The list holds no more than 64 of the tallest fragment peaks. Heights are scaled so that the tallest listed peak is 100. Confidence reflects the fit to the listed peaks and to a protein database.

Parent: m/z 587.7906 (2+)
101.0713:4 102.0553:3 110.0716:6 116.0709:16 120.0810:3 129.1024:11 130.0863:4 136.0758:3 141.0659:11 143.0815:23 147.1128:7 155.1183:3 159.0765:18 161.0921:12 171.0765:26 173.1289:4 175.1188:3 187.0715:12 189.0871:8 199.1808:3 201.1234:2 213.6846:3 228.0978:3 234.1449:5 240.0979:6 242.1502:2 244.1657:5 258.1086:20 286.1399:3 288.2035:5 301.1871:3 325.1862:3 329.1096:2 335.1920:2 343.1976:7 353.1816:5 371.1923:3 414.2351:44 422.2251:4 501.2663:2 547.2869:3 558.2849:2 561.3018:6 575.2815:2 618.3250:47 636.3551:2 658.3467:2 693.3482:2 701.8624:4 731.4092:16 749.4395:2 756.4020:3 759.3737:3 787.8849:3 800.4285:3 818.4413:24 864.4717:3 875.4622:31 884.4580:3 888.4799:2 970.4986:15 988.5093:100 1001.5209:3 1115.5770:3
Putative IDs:
* GEP(+15.99)GSIGFP(+15.99)GPK, highly likely
Precursor error: +0.0 ppm; Share of listed intensity explained: 74%; Backbone bonds with an ion: 10 of 11; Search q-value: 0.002
Labelled peaks:
ion	m/z
imm(E)	102.0553
imm(F)	120.0810
y1-H2O	129.1024
y1-NH3	130.0863
internal-P(+15.99)G-CO	143.0815
y1	147.1128
a2	159.0765
internal-P(+15.99)G	171.0765
internal-SI-CO	173.1289
b2	187.0715
internal-SI	201.1234
internal-P(+15.99)GS-H2O	240.0979
y2	244.1657
internal-P(+15.99)GS	258.1086
y3	301.1871
internal-P(+15.99)GSI	371.1923
y4	414.2351
y5	561.3018
internal-P(+15.99)GSIGF	575.2815
y6	618.3250
y7	731.4092
y8-H2O	800.4285
y8	818.4413
y9	875.4622
y10-H2O	970.4986
y10	988.5093

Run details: Species of origin: Xenopus laevis. The study characterises the protein composition of calvaria (frontoparietal) bone from metamorphic Xenopus laevis tadpoles, to compare variation between sister proteins produced by gene duplication. Bone matrix proteins were extracted sequentially with guanidine (E1) and then EDTA (E2) and analysed by shotgun proteomics. Experimental condition: material: calvaria bone (frontoparietal); time: stage NF60 (metamorphic tadpole). Proteolytic enzyme: trypsin. Measurements were performed with Q Exactive HF-X as the instrument. Multiply charged fragments may be listed at their singly charged m/z, since the data were charge-deconvoluted.